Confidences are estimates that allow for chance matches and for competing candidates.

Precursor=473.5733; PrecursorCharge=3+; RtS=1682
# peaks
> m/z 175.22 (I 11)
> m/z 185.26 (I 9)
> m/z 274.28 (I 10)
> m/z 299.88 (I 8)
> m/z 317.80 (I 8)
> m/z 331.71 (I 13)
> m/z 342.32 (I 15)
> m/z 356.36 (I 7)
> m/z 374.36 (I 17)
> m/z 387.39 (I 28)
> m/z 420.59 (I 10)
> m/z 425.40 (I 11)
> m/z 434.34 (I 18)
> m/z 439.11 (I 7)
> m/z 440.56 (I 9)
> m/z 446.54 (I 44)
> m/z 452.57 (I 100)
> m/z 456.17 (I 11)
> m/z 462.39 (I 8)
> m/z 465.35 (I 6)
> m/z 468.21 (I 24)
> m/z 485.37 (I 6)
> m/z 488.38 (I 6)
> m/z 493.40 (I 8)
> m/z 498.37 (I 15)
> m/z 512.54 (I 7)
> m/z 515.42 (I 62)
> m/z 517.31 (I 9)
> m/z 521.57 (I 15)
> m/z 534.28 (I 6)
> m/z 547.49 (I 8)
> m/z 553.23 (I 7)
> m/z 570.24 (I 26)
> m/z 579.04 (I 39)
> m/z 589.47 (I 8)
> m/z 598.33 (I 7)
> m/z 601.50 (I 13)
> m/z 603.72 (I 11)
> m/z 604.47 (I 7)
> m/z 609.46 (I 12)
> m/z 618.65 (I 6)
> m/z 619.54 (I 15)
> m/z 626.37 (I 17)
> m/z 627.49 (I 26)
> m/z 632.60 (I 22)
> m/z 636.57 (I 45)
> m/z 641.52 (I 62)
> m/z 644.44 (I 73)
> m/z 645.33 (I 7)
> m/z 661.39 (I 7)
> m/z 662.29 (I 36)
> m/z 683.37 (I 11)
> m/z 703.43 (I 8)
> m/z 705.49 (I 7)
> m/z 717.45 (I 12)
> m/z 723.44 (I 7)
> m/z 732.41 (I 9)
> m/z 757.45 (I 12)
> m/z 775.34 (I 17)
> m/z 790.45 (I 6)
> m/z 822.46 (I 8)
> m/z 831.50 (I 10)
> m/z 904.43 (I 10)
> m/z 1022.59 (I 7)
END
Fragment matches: 175.22 y1, 274.28 y2, 331.71 b5 2+, 387.39 y3, 434.34 y7-H2O 2+, 452.57 b7 2+, 498.37 y4-NH3, 512.54 y8-H2O 2+, 515.42 y4, 521.57 y8 2+, 534.28 b4, 579.04 y9 2+, 626.37 y5-H2O, 636.57 y10 2+, 644.44 y5, 645.33 y5 M+1, 662.29 b5, 757.45 y6, 775.34 b6, 904.43 b7
Shortlist:
  M[Oxidation]DDRQIEQLVR (0.99)
Formula: C57H99N19O21S
Precursor error: -0.2 ppm
Matched intensity: 50%
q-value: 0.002
Observed mass: 1417.698 Da
Order not shown by the fragments: none

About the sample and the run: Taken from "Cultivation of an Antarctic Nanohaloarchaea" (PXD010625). Sample details: run type: fraction series; organism: Candidatus Nanohaloarchaeum antarcticus with Halorubrum lacusprofundi (enrichment co-culture); material: cells (whole cell protein extract); extract: SDS-PAGE gel slice, in-gel trypsin digest; fraction: gel slice below 52 kDa. The peptides result from digestion with trypsin. Acquisition was done on Orbitrap Fusion Lumos. MS2 resolution: low (0.5 m/z tolerance).